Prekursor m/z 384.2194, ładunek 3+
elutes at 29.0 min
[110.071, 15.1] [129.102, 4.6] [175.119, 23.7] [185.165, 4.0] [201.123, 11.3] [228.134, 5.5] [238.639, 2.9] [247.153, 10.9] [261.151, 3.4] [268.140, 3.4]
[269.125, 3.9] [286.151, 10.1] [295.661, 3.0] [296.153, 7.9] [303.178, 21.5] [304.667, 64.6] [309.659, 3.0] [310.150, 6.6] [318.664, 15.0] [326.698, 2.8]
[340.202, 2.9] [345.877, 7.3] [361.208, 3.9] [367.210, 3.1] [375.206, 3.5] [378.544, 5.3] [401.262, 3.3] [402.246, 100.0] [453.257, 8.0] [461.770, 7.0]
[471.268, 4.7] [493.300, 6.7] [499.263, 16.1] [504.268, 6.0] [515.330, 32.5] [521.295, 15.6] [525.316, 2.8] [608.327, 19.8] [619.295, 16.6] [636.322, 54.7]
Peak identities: {"y1 +R": 175.119, "y2 +Q": 303.178, "y3 +V": 402.246, "y4 +I": 515.330, "y5^2+ +H": 326.698, "y7^2+ +RN": 461.770, "y8^3+ +I": 345.877, "b4": 499.263, "b5 +H": 636.322, "b5^2+": 318.664, "b6^2+ +I": 375.206, "y2-17": 286.151, "y7-17^2+": 453.257, "b3-18": 367.210, "b5-17": 619.295, "b5-18^2+": 309.659, "b5-17^2+": 310.150, "a2": 201.123, "a4": 471.268, "a5": 608.327, "parent-17^3+": 378.544, "int VQ": 228.134, "int IRNH": 521.295, "imm(H)": 110.071}
Possible identities:
  DIRNHIVQR (prob. 99%)
Elemental formula: C48H83N19O14 | Precursor mass error: -0.3 ppm | Share of listed intensity explained: 75% | Bonds covered: 7 of 8 | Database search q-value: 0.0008 | Protein: Zinc finger protein 669 (ZNF669, Q96BR6) | Residues: 148-156 | Observed mass: 1149.636 Da | Stretches of unproven order: R3-N4

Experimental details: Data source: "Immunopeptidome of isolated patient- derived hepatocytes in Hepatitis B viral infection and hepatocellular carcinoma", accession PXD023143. Species: Homo sapiens. Data were acquired on peptides that had not been treated with a protease. Setup: Orbitrap Fusion Lumos, HCD.